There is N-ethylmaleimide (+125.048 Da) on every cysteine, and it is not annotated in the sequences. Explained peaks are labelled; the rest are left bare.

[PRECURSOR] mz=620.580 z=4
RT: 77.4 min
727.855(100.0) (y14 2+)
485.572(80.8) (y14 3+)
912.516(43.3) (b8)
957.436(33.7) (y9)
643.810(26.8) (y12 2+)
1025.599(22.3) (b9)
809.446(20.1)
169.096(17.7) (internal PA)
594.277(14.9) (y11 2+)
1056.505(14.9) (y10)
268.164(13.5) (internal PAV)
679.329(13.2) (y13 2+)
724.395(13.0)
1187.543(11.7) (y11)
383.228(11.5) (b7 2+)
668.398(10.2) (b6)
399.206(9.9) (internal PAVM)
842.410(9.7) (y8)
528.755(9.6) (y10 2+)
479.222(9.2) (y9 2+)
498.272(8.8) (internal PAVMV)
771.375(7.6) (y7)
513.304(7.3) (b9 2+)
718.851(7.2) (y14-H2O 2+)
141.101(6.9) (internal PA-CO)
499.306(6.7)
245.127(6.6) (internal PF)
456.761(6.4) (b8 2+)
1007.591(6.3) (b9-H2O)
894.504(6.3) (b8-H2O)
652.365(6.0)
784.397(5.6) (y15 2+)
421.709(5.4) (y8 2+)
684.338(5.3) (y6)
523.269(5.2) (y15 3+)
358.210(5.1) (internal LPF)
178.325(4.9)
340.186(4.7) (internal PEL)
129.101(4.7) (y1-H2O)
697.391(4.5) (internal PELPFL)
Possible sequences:
1. ISKPELPFLPAVMVDASHANSQK | 0.99
Chemical formula: C111H179N29O33S
Calculated mass: 2478.2941 Da
Explained intensity: 92%
Bond coverage: 12 of 22
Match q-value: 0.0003
Residues whose order the peaks leave open: I1-L6, H18-K23

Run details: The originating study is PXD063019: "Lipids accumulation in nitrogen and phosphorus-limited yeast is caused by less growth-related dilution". The study's record names Yarrowia lipolytica and Rhodotorula toruloides. Sample conditions: strain: IFO0880; material: cells; method: label-free data-dependent acquisition, Orbitrap Fusion Lumos. Cleavage enzyme: trypsin. Fragmentation was done with HCD.